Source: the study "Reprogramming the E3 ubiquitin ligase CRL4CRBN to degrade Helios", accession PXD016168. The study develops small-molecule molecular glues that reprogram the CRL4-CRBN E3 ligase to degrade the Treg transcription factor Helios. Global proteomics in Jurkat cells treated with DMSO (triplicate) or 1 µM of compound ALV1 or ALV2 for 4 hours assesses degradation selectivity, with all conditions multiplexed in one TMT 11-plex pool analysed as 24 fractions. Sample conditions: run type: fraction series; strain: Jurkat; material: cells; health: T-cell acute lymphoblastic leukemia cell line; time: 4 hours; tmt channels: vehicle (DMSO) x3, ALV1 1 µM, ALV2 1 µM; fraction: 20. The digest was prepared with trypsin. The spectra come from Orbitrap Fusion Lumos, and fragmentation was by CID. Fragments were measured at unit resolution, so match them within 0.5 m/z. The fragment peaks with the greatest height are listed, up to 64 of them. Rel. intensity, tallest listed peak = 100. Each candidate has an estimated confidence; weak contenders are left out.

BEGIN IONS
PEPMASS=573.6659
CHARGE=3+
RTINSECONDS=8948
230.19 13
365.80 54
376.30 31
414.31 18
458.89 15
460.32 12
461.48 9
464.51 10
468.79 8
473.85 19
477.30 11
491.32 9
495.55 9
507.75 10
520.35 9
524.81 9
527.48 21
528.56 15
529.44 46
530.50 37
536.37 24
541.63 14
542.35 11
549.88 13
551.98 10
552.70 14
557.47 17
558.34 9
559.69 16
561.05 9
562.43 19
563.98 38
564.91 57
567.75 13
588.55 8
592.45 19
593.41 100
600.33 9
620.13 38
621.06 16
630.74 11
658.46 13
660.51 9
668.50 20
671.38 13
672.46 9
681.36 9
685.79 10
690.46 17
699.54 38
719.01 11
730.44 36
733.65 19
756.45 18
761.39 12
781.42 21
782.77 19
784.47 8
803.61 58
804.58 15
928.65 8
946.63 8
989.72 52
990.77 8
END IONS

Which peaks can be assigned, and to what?
376.30	y1
536.37	y2
593.41	y3
730.44	y4
365.80	y4++
458.89	y5++
414.31	b2
527.48	b3
690.46	b4
803.61	b5
989.72	b6
495.55	b6++
563.98	b7++
592.45	b8++
567.75	parent-H2O+++
804.58	b5 isotope
990.77	b6 isotope

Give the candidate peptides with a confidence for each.
[+229.1629]-ALIYLWHGC[+57.0215]K[+229.1629]
Confidence in the match: near certain